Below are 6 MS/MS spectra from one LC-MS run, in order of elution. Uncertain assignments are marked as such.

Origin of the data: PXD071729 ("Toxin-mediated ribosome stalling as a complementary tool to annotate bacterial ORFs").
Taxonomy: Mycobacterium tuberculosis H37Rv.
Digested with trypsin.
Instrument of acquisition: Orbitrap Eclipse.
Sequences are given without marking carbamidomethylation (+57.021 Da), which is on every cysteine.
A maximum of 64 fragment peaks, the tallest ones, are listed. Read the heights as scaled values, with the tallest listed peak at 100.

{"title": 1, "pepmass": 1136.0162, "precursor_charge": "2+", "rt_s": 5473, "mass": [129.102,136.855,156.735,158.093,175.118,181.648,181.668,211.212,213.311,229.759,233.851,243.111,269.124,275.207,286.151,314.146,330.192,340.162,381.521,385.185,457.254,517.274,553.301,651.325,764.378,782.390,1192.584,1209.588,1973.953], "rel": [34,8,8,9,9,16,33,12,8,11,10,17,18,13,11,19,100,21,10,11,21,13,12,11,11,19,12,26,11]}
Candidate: AGGGAALGGGGMGM[+15.9949]PMGAAHQGQGGAK at M+1 - unlikely; AGGGAALGGGGM[+15.9949]GMPMGAAHQGQGGAK at M+1 - unlikely
Fragment matches (best match):
  517.274 y(6)
  782.390 y(8)
  1209.588 y(13)
  243.111 b(4)
  314.146 b(5)
  385.185 b(6)
  129.102 y(1)-H2O
  651.325 b(10)-H2O
  158.093 a(3)
  286.151 a(5)

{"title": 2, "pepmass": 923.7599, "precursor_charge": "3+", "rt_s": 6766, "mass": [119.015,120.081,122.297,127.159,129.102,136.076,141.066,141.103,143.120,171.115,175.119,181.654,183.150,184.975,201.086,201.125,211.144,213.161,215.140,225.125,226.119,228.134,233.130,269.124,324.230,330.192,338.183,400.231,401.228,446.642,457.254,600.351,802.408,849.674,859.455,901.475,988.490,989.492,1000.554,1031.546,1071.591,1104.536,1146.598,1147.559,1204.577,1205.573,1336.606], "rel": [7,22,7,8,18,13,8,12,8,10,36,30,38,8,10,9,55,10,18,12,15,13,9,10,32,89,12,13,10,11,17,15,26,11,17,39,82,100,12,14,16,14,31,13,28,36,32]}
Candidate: ELGFDDAASDEM[+15.9949]TEGLAVVSDLSGPAR at M+1 - probable
Matched intensity: 20%
Bond coverage: 7 of 26
Source protein: Putative cystathionine beta-lyase (Rv2294, P9WQ83)
Protein's organism: Mycobacterium tuberculosis
Fragment matches:
  175.119 y(1)
  400.231 y(4)
  600.351 y(6)
  802.408 y(8)
  901.475 y(9)
  1000.554 y(10)
  1071.591 y(11)
  225.125 b(2)-H2O
  215.140 a(2)
  120.081 imm F

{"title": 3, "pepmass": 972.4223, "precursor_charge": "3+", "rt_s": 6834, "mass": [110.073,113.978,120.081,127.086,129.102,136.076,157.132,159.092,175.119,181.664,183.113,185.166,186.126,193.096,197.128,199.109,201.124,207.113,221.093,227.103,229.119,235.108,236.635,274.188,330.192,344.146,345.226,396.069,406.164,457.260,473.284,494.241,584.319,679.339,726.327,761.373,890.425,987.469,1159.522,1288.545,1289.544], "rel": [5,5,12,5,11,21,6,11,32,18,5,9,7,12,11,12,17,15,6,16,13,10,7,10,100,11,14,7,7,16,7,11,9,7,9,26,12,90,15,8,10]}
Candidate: AYLDDFWDSADVEVEGDPECQQAVR at M+1 - probable
Matched intensity: 57%
Bond coverage: 9 of 24
Source protein: Uncharacterized glycosyl hydrolase Rv3401 (Rv3401, P9WN13)
Protein's organism: Mycobacterium tuberculosis
Fragment matches:
  175.119 y(1)
  274.188 y(2)
  345.226 y(3)
  473.284 y(4)
  761.373 y(6)
  890.425 y(7)
  987.469 y(8)
  494.241 y(8)++
  1159.522 y(10)
  235.108 b(2)
  584.319 y(5)-NH3
  207.113 a(2)
  199.109 PE-CO internal
  201.124 LD-CO internal
  227.103 PE internal
  229.119 LD internal
  344.146 LDD internal
  120.081 imm F
  136.076 imm Y
  159.092 imm W

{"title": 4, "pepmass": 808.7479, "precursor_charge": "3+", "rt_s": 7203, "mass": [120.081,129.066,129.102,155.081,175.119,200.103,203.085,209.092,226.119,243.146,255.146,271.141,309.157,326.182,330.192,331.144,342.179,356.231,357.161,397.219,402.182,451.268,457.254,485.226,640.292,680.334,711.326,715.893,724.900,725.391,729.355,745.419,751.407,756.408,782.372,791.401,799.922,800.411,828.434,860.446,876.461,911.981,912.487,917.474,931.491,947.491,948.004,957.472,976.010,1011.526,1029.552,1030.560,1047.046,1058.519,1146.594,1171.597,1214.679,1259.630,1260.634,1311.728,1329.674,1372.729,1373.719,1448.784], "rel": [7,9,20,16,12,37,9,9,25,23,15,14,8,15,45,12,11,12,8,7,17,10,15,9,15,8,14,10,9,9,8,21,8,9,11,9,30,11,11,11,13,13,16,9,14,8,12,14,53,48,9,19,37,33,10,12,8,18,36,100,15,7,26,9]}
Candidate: GAAMAAGAATMAHPALVADATTSLPR at M+1 - confident
Matched intensity: 48%
Bond coverage: 16 of 25
Source protein: Possible conserved membrane protein (Rv0538, O06404)
Protein's organism: Mycobacterium tuberculosis
Fragment matches:
  175.119 y(1)
  745.419 y(7)
  860.446 y(8)
  931.491 y(9)
  1030.560 y(10)
  1214.679 y(12)
  1311.728 y(13)
  1448.784 y(14)
  724.900 y(14)++
  876.461 y(17)++
  911.981 y(18)++
  947.491 y(19)++
  976.010 y(20)++
  1011.526 y(21)++
  1047.046 y(22)++
  129.066 b(2)
  200.103 b(3)
  331.144 b(4)
  402.182 b(5)
  255.146 y(2)-NH3
  715.893 y(14)-H2O++
  751.407 y(15)-H2O++
  203.085 AM internal
  271.141 AAGA internal
  912.487 y(18)++ 13C

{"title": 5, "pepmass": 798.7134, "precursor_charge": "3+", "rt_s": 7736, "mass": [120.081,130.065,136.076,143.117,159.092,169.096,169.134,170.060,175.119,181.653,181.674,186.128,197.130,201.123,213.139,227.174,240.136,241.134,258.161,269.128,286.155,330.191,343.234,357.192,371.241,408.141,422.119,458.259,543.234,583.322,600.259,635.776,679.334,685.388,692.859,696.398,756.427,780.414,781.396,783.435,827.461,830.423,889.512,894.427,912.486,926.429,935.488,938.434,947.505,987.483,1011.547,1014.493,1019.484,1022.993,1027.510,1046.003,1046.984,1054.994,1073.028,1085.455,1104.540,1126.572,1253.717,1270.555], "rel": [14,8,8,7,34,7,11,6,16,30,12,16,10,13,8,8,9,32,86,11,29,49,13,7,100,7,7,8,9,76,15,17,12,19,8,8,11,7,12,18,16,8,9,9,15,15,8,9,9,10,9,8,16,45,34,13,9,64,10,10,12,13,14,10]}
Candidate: WVASVEELM[+15.9949]NAVDESIPDPVR plus a sodium ion in place of a proton (+21.982 Da), site not determined - probable
Source protein: Elongation factor Tu (tuf, P9WNN1)
Protein's organism: Mycobacterium tuberculosis
Fragment matches:
  175.119 y(1)
  371.241 y(3)
  583.322 y(5)
  696.398 y(6)
  783.435 y(7)
  912.486 y(8)
  1027.510 y(9)
  1126.572 y(10)
  926.429 y(16)++
  1019.484 y(18)++
  1054.994 y(19)++
  1104.540 y(20)++
  286.155 b(2)
  357.192 b(3)
  894.427 y(16)-CH4SO++
  987.483 y(18)-CH4SO++
  1022.993 y(19)-CH4SO++
  1046.003 y(19)-H2O++
  258.161 a(2)
  169.134 PV-CO internal
  197.130 PV internal
  201.123 SI internal
  159.092 imm W

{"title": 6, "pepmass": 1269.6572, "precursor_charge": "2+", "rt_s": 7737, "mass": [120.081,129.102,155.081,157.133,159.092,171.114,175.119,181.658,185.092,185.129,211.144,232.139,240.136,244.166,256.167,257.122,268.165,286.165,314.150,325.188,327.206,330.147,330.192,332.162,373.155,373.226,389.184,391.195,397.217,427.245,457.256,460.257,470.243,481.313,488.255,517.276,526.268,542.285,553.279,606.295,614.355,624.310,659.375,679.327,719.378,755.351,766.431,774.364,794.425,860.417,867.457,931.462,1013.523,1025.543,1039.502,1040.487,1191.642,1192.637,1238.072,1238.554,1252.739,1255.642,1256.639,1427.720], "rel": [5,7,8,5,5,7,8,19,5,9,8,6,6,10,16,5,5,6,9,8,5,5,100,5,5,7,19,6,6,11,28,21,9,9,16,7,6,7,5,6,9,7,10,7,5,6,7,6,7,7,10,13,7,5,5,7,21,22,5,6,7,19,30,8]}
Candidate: SPFGVPGMPGLAGLPGGLPDLSQM[+15.9949]PK at M+2 - probable
Matched intensity: 40%
Bond coverage: 9 of 25
Source protein: Signal recognition particle protein (ffh, P9WGD7)
Protein's organism: Mycobacterium tuberculosis
Fragment matches:
  244.166 y(2)
  606.295 y(5)
  719.378 y(6)
  931.462 y(8)
  1255.642 y(12)
  185.092 b(2)
  332.162 b(3)
  389.184 b(4)
  488.255 b(5)
  129.102 y(1)-H2O
  327.206 y(3)-CH4SO
  867.457 y(8)-CH4SO
  1191.642 y(12)-CH4SO
  314.150 b(3)-H2O
  470.243 b(5)-H2O
  624.310 b(7)-H2O
  755.351 b(8)-H2O
  460.257 a(5)
  268.165 PGL internal
  325.188 GLPG internal
  373.155 QM[+15.9949]P internal
  120.081 imm F
  1192.637 y(12)-CH4SO 13C
  1256.639 y(12) 13C